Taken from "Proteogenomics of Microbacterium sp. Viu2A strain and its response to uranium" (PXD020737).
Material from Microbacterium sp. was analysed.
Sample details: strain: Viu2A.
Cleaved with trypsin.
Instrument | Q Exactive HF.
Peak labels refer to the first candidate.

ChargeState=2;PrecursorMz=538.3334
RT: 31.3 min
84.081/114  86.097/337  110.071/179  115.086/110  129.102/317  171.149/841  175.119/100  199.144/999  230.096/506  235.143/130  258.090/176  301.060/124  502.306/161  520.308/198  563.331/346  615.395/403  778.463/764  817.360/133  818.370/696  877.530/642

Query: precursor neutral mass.
Take the m/z, subtract 1.00728, multiply what remains by 2, and you get 1074.652 Da.

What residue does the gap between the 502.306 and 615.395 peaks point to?
The residue mass of leucine or isoleucine (L/I) is 113.084, which matches the gap of 113.089.

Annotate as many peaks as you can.
y1 +R = 175.119; y4 +AQK = 502.306; y5 +I = 615.395; y6 +Y = 778.463; y7 +V = 877.530; b2 +VV = 199.144; a2 = 171.149; imm(K-NH3) = 84.081; imm(L/I) = 86.097

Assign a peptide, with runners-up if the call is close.
VVVYIAQKR
Match confidence: 0.99
Other candidates: nothing close

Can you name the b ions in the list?
b2.

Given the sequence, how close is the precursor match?
The computed m/z is 538.3348; the error is therefore -2.5 ppm.

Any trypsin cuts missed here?
After K8; 1 in total.